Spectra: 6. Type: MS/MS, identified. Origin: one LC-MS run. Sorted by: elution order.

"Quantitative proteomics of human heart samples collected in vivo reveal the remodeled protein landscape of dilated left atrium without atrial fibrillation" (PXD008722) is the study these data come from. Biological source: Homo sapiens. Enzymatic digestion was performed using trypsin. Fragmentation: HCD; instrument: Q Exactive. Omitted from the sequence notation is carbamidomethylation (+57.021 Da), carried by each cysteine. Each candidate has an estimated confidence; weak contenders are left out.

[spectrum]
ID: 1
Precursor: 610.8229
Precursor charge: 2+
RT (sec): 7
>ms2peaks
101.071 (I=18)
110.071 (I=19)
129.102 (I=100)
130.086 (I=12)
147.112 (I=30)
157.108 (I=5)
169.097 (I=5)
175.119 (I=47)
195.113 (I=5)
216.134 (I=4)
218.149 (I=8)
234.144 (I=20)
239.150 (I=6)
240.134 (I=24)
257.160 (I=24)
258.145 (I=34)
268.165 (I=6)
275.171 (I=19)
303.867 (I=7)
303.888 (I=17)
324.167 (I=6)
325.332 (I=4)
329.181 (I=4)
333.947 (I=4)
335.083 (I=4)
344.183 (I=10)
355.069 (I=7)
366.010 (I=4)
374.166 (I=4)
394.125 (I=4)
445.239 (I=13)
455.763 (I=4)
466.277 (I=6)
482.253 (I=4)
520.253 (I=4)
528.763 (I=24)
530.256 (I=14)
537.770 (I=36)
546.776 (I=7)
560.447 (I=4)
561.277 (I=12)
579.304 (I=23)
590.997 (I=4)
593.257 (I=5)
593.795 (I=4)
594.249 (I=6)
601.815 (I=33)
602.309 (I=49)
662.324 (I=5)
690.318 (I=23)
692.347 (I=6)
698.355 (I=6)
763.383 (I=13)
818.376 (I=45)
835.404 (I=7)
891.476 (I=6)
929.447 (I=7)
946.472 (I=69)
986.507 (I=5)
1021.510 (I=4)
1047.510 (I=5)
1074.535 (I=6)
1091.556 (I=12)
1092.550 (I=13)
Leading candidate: RQFEEQKQK, probability 99%
Matched peaks: y1 = 147.112, y2 = 275.171, b4 = 561.277, b5 = 690.318, b6 = 818.376, b7 = 946.472, b8 = 1074.535, b8^2 = 537.770, y1-H2O = 129.102, y1-NH3 = 130.086, y2-H2O = 257.160, y2-NH3 = 258.145, y8-NH3 = 1047.510, b7-NH3 = 929.447, b8-H2O^2 = 528.763, a5 = 662.324, prec-H2O^2 = 601.815, prec-NH3^2 = 602.309, imm Q = 101.071

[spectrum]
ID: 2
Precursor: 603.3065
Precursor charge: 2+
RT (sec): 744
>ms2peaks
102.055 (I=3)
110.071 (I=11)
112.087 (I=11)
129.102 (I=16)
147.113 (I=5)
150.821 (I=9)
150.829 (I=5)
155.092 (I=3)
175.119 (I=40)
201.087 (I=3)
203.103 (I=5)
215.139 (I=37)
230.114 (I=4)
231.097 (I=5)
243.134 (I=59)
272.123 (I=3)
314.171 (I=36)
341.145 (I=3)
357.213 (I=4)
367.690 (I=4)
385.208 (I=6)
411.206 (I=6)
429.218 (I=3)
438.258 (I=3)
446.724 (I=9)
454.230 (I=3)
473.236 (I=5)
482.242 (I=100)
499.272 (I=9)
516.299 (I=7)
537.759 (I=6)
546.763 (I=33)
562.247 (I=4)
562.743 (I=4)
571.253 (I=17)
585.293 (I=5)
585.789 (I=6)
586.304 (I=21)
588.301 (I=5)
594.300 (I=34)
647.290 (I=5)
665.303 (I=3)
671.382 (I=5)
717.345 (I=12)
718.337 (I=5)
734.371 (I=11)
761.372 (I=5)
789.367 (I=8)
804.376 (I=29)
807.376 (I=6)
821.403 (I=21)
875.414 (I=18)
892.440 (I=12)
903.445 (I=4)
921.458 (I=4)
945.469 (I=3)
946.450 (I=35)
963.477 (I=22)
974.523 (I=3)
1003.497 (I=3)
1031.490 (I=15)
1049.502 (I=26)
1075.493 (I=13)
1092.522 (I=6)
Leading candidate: IEAASMSGAGRR, probability 99%
Matched peaks: y1 = 175.119, y5 = 516.299, y7 = 734.371, y7^2 = 367.690, y8 = 821.403, y8^2 = 411.206, y9 = 892.440, y9^2 = 446.724, y10 = 963.477, y10^2 = 482.242, y11 = 1092.522, y11^2 = 546.763, b2 = 243.134, b3 = 314.171, b4 = 385.208, b11 = 1031.490, y5-NH3 = 499.272, y6-NH3 = 586.304, y7-NH3 = 717.345, y8-NH3 = 804.376, y9-NH3 = 875.414, y10-H2O = 945.469, y10-NH3 = 946.450, y10-H2O^2 = 473.236, y11-NH3 = 1075.493, y11-H2O^2 = 537.759, b5-H2O = 454.230, a2 = 215.139, a4 = 357.213, a11 = 1003.497, prec-H2O^2 = 594.300, int. EA = 201.087, int. AAS = 230.114, int. EAA = 272.123, imm E = 102.055, imm R-NH3 = 112.087

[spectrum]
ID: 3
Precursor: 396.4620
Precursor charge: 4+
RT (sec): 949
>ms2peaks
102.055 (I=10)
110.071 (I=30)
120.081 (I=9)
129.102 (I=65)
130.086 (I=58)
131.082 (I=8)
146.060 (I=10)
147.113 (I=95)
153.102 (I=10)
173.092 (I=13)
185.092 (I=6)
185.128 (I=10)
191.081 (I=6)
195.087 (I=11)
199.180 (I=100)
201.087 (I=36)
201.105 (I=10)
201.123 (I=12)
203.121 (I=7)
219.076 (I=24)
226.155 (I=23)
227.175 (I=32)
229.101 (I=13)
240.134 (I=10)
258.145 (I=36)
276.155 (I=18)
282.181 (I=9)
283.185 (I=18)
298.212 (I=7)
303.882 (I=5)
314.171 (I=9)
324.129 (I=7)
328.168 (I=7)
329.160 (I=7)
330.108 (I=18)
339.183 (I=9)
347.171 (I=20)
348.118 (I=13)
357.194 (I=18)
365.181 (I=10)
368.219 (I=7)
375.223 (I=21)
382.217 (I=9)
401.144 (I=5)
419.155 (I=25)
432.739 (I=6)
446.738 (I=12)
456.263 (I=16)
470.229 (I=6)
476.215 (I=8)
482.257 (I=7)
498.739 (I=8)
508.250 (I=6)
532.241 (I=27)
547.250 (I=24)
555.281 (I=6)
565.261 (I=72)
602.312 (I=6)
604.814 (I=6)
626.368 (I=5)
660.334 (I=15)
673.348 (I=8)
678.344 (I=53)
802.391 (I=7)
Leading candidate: KPMVLGHEASGTVEK, probability 99%
Matched peaks: y1 = 147.113, y2 = 276.155, y3 = 375.223, b2 = 226.155, b3 = 357.194, b4 = 456.263, b6 = 626.368, b7^2 = 382.217, b8^2 = 446.738, b9^2 = 482.257, y1-H2O = 129.102, y1-NH3 = 130.086, y2-H2O = 258.145, y6-H2O = 602.312, y7-H2O = 673.348, y8-H2O = 802.391, y9-H2O^2 = 470.229, y10-H2O^2 = 498.739, y11-H2O^2 = 555.281, b3-H2O = 339.183, int. GHE = 324.129, int. PMV = 328.168, imm E = 102.055, imm H = 110.071

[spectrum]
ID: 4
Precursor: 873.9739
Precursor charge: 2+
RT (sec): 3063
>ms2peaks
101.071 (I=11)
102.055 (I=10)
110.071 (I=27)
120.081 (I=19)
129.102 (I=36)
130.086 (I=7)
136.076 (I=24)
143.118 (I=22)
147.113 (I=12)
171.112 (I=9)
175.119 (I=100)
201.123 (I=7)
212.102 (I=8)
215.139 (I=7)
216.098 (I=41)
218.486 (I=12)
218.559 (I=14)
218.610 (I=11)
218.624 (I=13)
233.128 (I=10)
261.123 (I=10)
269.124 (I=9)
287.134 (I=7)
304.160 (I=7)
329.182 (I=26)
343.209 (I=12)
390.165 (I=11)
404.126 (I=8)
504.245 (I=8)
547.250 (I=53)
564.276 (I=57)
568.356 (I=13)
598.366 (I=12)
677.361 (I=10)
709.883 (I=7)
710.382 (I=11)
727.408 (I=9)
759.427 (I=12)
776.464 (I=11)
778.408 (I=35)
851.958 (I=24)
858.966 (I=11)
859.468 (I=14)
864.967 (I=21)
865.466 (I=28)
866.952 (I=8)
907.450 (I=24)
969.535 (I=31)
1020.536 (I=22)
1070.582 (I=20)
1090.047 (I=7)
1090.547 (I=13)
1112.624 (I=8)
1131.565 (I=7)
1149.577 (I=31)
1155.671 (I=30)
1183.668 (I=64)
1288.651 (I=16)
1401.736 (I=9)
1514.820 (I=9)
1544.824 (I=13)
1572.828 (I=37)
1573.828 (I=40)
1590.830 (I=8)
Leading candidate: SQLLREIETIPYER, probability 99%
Matched peaks: y1 = 175.119, y2 = 304.160, y4 = 564.276, y5 = 677.361, y6 = 778.408, y7 = 907.450, y8 = 1020.536, y9 = 1149.577, y11^2 = 709.883, b2 = 216.098, b3 = 329.182, b5 = 598.366, b6 = 727.408, b8 = 969.535, b9 = 1070.582, b10 = 1183.668, b13 = 1572.828, y2-NH3 = 287.134, y4-NH3 = 547.250, y9-H2O = 1131.565, y10-NH3 = 1288.651, y11-NH3 = 1401.736, y12-NH3 = 1514.820, b6-NH3 = 710.382, a10 = 1155.671, a13 = 1544.824, prec-H2O^2 = 864.967, prec-NH3^2 = 865.466, int. TI = 215.139, int. PY-CO = 233.128, int. PY = 261.123, int. PYE = 390.165, imm Q = 101.071, imm E = 102.055, imm Y = 136.076, b13 isotope = 1573.828

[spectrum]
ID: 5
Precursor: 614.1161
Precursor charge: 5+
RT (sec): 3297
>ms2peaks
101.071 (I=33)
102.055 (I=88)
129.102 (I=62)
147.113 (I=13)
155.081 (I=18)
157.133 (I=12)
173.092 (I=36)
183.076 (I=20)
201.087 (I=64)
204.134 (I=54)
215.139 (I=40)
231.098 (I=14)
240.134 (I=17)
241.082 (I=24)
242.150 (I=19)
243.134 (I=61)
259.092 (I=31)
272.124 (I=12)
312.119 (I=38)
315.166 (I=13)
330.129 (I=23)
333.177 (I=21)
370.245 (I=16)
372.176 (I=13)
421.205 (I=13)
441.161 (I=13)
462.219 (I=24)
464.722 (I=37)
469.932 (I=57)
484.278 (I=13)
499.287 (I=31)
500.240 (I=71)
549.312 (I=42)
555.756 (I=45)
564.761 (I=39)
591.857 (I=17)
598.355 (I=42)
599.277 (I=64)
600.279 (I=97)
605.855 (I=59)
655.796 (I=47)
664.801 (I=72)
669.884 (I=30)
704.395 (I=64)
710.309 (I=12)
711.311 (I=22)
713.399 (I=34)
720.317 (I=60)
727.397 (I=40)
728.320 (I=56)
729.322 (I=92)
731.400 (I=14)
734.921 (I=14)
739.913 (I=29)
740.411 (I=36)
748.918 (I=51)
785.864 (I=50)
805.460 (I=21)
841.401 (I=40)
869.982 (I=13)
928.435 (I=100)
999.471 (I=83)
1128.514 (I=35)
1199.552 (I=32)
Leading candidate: KQLEVEKLELQSALEEAEASLEHEEGK, probability 99%
Matched peaks: y1 = 147.113, y2 = 204.134, y3 = 333.177, y4 = 462.219, y5 = 599.277, y6 = 728.320, y7 = 841.401, y7^2 = 421.205, y8 = 928.435, y8^2 = 464.722, y9 = 999.471, y9^2 = 500.240, y10 = 1128.514, y10^2 = 564.761, y11 = 1199.552, y11^2 = 600.279, y12^2 = 664.801, y13^2 = 729.322, y14^2 = 785.864, b3 = 370.245, b4 = 499.287, b5 = 598.355, b6 = 727.397, b9^2 = 549.312, b10^2 = 605.855, b11^2 = 669.884, b12^2 = 713.399, b13^2 = 748.918, b14^2 = 805.460, b15^2 = 869.982, y1-H2O = 129.102, y3-H2O = 315.166, y6-H2O = 710.309, y10-H2O^2 = 555.756, y12-H2O^2 = 655.796, y13-H2O^2 = 720.317, b2-NH3 = 240.134, b12-H2O^2 = 704.395, b13-H2O^2 = 739.913, b13-NH3^2 = 740.411, int. EA-CO = 173.092, int. EA-H2O = 183.076, int. EA = 201.087, int. LE-CO = 215.139, int. EE-CO = 231.098, int. EE-H2O = 241.082, int. QL = 242.150, int. LE = 243.134, int. EE = 259.092, int. AEA = 272.124, int. EEA-H2O = 312.119, int. EEA = 330.129, int. LEE = 372.176, int. LELQ = 484.278, imm Q = 101.071, imm E = 102.055

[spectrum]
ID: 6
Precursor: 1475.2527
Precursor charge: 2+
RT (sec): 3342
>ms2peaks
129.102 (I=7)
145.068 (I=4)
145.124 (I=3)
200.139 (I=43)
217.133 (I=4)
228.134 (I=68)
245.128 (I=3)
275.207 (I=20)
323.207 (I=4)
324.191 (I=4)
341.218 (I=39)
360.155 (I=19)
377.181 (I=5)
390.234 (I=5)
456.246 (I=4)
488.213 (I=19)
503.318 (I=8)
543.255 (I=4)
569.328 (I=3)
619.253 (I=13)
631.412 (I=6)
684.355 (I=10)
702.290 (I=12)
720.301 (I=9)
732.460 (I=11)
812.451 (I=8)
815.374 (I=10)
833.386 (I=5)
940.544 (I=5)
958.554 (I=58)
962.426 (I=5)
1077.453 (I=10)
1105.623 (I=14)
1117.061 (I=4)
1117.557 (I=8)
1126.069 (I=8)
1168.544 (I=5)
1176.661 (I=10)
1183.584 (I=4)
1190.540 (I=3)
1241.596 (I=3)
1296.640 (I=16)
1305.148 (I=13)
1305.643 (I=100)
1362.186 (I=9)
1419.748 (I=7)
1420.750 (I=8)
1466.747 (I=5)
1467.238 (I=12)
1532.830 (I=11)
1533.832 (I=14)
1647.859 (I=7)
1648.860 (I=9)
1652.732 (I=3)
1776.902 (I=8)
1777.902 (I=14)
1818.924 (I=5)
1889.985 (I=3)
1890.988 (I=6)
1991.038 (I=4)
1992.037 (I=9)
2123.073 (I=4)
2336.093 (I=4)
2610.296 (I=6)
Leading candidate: NLIPFDQMTIEDLNEAFPETKLDKK, probability 99%
Matched peaks: y2 = 275.207, y3 = 390.234, y4 = 503.318, y5 = 631.412, y6 = 732.460, y8 = 958.554, y9 = 1105.623, y10 = 1176.661, y12 = 1419.748, y13 = 1532.830, y14 = 1647.859, y15 = 1776.902, y16 = 1889.985, y17 = 1991.038, y22^2 = 1305.148, b2 = 228.134, b3 = 341.218, y1-H2O = 129.102, y8-H2O = 940.544, y19-NH3^2 = 1117.061, y22-NH3^2 = 1296.640, b3-H2O = 323.207, b3-NH3 = 324.191, a2 = 200.139, prec-NH3^2 = 1466.747, int. PF-CO = 217.133, int. PF = 245.128, int. PFD = 360.155, int. PETK = 456.246, int. PFDQ = 488.213, int. PETKL = 569.328, int. PFDQM = 619.253, int. PETKLD = 684.355, int. PFDQMT = 720.301, y19-NH3^2 isotope = 1117.557, y12 isotope = 1420.750, prec-NH3^2 isotope = 1467.238, y13 isotope = 1533.832, y14 isotope = 1648.860, y15 isotope = 1777.902, y16 isotope = 1890.988, y17 isotope = 1992.037